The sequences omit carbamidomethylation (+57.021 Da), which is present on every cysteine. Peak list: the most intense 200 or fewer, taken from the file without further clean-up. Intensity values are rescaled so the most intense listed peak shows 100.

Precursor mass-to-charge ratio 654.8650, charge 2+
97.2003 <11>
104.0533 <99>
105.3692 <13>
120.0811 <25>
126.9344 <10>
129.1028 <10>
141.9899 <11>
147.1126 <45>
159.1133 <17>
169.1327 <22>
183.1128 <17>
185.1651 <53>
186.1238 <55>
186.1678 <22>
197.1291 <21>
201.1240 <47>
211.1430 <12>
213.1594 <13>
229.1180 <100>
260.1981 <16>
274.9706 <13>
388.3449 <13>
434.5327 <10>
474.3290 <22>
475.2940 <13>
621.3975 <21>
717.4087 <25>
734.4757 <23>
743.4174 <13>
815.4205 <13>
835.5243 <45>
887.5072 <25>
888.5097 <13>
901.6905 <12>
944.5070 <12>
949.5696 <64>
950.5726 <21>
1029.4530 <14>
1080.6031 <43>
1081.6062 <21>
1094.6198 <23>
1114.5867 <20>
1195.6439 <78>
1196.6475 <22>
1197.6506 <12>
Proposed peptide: IDMNTLFTLLK - 99%
Modifications: none
Elemental formula: C60H101N13O17S
Calculated monoisotopic mass: 1307.7159 Da
Intensity explained: 60%
Protein match: Iron-sulfur clusters transporter ABCB7, mitochondrial (ABCB7, O75027)
Protein positions: 439-449
Order not shown by the fragments: T8-L9
Fragment assignments: 104.0533 is imm(M); 120.0811 is imm(F); 129.1028 is y1-H2O; 147.1126 is y1; 201.1240 is a2; 229.1180 is b2; 260.1981 is y2; 474.3290 is y4; 475.2940 is y8^2; 621.3975 is y5; 734.4757 is y6; 835.5243 is y7; 949.5696 is y8; 950.5726 is y8 M+1; 1080.6031 is y9; 1081.6062 is y9 M+1; 1195.6439 is y10; 1196.6475 is y10 M+1; 1197.6506 is y10 M+2

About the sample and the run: The material is from Homo sapiens. Recorded for this sample: run type: fraction series; strain: Hep3B; material: cells; health: hepatocellular carcinoma; method: Q Exactive, data-dependent LC-MS/MS; fraction: fraction 21. Fragmentation technique: HCD.